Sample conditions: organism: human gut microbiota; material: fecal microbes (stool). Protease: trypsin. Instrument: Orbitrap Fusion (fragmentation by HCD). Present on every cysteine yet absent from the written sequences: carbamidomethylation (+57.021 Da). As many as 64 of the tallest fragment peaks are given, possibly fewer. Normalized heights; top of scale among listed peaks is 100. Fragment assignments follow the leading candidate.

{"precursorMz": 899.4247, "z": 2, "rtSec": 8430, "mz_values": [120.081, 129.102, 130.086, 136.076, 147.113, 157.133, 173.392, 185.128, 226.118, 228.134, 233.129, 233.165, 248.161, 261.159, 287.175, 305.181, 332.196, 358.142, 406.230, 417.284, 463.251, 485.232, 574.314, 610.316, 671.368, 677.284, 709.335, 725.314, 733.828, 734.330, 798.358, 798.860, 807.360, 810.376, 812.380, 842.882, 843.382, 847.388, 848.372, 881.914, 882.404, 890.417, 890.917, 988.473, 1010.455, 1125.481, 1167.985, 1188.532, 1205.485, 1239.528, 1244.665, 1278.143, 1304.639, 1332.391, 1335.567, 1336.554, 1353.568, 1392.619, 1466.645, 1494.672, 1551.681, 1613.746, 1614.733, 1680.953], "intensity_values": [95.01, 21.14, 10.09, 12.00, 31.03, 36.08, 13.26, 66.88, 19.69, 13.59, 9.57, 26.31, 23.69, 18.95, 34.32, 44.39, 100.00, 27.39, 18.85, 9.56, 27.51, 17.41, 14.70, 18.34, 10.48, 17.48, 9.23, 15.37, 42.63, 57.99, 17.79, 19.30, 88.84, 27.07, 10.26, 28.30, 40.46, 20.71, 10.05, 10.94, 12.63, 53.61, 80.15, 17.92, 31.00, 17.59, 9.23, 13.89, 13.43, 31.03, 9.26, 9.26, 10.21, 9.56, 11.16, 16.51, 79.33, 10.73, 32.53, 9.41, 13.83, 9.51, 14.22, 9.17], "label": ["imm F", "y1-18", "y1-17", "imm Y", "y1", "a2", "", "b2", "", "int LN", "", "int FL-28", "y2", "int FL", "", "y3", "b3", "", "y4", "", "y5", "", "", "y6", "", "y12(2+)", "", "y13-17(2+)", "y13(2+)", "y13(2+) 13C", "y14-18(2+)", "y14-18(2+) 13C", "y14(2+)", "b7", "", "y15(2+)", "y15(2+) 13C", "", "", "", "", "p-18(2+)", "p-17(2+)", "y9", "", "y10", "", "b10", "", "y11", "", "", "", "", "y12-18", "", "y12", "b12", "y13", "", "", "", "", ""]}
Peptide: LAFLNNDYSQFGTGTK, carrying a sodium ion in place of a proton (+21.982 Da) at an undetermined site
Estimated confidence: 90%
Neutral mass: 1796.835 Da